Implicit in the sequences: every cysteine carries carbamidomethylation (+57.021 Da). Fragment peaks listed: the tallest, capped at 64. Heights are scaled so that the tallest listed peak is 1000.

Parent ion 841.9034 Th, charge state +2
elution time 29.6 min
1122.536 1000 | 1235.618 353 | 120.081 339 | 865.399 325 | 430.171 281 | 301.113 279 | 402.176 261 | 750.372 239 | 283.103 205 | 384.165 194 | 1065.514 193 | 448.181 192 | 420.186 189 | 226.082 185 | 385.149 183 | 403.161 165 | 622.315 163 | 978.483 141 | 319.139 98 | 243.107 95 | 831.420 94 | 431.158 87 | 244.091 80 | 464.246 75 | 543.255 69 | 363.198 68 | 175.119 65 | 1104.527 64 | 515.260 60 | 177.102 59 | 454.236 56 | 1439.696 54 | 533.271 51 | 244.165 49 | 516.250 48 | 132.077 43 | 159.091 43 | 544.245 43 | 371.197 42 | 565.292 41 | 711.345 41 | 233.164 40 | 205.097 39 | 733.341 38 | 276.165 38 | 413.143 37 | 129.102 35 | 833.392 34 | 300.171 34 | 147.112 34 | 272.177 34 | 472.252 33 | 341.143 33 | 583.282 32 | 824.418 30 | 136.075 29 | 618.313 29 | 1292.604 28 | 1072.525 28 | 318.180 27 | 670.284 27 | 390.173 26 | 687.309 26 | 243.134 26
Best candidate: ENGFIGSIDQGTTSTR
Estimated confidence: firm, 99%
Monoisotopic mass: 1681.7907 Da; Bonds covered: 14 of 15; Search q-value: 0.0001; Measured neutral mass: 1681.792 Da
Peaks accounted for:
1122.54 y11+
1235.62 y12+
120.08 imm F
865.40 y8+
430.17 b4-H2O+
301.11 b3+
750.37 y7+
283.10 b3-H2O+
1065.51 y10+
448.18 b4+
420.19 a4+
226.08 b2-H2O+
622.32 y6+
978.48 y9+
319.14 int NGF
431.16 b4-NH3+
244.09 b2+
464.25 y4+
543.26 b5-H2O+
363.20 y3+
175.12 y1+
1104.53 y11-H2O+
177.10 int GF-CO
1439.70 y14+
565.29 y5+
205.10 int GF
733.34 y7-NH3+
276.17 y2+
833.39 precursor-NH3++
618.31 y12++
318.18 int GFI
687.31 b7-H2O+

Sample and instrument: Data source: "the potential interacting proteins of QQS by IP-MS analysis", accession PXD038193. The sample under study is from Arabidopsis thaliana. The sample was digested using trypsin. The fragmentation method was HCD, and the measurements were made on LTQ.